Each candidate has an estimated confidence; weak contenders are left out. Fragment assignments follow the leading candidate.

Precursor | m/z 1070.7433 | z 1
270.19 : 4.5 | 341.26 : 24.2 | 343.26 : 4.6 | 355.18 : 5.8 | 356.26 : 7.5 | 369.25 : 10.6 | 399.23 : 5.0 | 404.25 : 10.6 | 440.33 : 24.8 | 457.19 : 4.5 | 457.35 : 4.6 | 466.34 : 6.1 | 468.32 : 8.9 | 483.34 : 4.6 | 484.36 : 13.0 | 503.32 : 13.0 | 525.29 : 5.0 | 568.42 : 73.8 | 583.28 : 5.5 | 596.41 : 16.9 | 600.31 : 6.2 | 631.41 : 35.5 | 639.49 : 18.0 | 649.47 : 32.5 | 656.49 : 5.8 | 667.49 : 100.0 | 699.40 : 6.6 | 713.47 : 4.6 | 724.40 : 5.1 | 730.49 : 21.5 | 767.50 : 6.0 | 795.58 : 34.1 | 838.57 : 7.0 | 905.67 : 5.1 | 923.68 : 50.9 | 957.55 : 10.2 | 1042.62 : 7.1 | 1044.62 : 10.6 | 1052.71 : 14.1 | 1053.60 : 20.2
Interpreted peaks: b3 341.26 | y3 404.25 | b4 440.33 | int KVKK 484.36 | y4 503.32 | b5 568.42 | y5 631.41 | a6 639.49 | b6-H2O 649.47 | b6 667.49 | y6-NH3 713.47 | y6 730.49 | b7 795.58 | b8-H2O 905.67 | b8 923.68 | precursor-H2O 1052.71
Putative peptide: VKIVKVKKE [0.99]
Elemental formula: C50H95N13O12
Error: +12.8 ppm
Share of listed intensity explained: 73%
Cleavages seen: 6 of 8
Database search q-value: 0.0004
Measured neutral mass: 1069.736 Da
Residues the ladder does not order: V1-I3

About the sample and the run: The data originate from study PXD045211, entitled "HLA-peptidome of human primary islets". Biological source: Homo sapiens. Islets lysed by bead beating in IGEPAL buffer; HLA-I complexes immunoprecipitated with W6/32 beads, peptides acid-eluted, 5 kDa filtered, C18 cleaned; nanoElute Aurora C18 60 min gradient on timsTOF SCP, DDA-PASEF. Sample conditions: material: pancreatic islets; clinical group: non-diabetic donor; treatment: none (untreated); extract: HLA class I-bound peptides (W6/32 immunoprecipitation). Measurement was carried out with no protease digestion. Acquired on timsTOF SCP.